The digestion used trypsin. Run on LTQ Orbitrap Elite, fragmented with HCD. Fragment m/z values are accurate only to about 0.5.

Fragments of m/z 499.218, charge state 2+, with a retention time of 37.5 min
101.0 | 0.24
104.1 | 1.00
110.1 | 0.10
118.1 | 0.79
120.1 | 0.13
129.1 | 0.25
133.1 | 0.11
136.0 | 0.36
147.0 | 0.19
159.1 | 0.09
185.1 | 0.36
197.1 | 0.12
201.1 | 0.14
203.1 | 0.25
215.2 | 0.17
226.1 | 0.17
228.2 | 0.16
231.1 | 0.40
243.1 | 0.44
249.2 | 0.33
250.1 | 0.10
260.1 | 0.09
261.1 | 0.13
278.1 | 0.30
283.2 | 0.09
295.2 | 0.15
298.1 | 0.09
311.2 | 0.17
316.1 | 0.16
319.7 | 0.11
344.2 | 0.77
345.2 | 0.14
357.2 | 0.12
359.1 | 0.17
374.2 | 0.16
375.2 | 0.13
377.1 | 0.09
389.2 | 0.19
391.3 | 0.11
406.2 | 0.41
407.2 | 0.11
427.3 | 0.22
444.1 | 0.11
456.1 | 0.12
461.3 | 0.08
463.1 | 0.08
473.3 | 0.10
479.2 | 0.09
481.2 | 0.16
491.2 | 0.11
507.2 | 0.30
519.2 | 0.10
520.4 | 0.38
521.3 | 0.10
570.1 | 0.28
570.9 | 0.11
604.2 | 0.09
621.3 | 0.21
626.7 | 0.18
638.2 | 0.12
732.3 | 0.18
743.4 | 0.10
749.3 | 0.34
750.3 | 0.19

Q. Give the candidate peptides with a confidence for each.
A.
* DDIYNQMV [0.99]

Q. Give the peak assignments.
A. 118.1 [y(1)]; 249.2 [y(2)]; 377.1 [y(3)]; 491.2 [y(4)]; 231.1 [b(2)]; 344.2 [b(3)]; 507.2 [b(4)]; 621.3 [b(5)]; 749.3 [b(6)]; 604.2 [b(5)-NH3]; 732.3 [b(6)-NH3]; 203.1 [a(2)]; 316.1 [a(3)]; 104.1 [Imm-M]; 136.0 [Imm-Y]

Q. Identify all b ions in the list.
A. b2, b3, b4, b5 and b6.

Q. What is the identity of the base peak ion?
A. The peak at m/z 104.1 is the ion Imm-M, which here means the immonium ion of methionine.

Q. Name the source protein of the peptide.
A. Copper amine oxidase domain protein (Ccel_1942, B8I3E7, Ruminiclostridium cellulolyticum), residues 240 to 247.

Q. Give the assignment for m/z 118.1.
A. At m/z 118.1: y(1), corresponding to the last residue (V), charge 1+.